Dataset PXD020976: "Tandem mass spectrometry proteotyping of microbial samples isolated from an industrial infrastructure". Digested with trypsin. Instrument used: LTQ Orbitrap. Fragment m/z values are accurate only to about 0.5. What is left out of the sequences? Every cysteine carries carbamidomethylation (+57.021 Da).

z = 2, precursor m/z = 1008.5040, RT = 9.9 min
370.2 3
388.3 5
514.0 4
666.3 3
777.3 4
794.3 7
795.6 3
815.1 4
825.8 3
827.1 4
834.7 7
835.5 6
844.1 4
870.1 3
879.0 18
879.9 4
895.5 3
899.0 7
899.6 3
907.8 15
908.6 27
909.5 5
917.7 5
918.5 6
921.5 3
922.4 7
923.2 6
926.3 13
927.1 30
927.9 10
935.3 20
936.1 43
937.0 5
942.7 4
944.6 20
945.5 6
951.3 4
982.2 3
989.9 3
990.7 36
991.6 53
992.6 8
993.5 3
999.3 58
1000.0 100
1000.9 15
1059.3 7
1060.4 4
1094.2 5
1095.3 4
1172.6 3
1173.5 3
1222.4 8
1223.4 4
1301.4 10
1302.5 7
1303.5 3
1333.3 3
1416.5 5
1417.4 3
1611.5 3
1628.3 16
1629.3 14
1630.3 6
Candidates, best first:
* NSPATEDELHKQYDKIK	99%
Modified residues: none; Molecular formula: C87H138N24O31; Calculated monoisotopic mass: 2014.9960 Da; Intensity explained: 36%; Backbone bonds with an ion: 12 of 16; Order taken from the database: P3-E6, Y13-D14
Ion assignments:
mz,ion
666.3,y5
794.3,y6
922.4,y7
1059.3,y8
1172.6,y9
1301.4,y10
1416.5,y11
907.8,y15++
951.3,y16++
844.1,b8
1094.2,b10
1222.4,b11
1628.3,b14
879.0,b15++
935.3,b16++
777.3,y6-NH3
827.1,b8-NH3
1333.3,b12-NH3
1611.5,b14-NH3
926.3,b16-H2O++
999.3,precursor-H2O++
1060.4,y8 13C
1095.3,b10 13C
1223.4,b11 13C
1302.5,y10 13C
1417.4,y11 13C
1629.3,b14 13C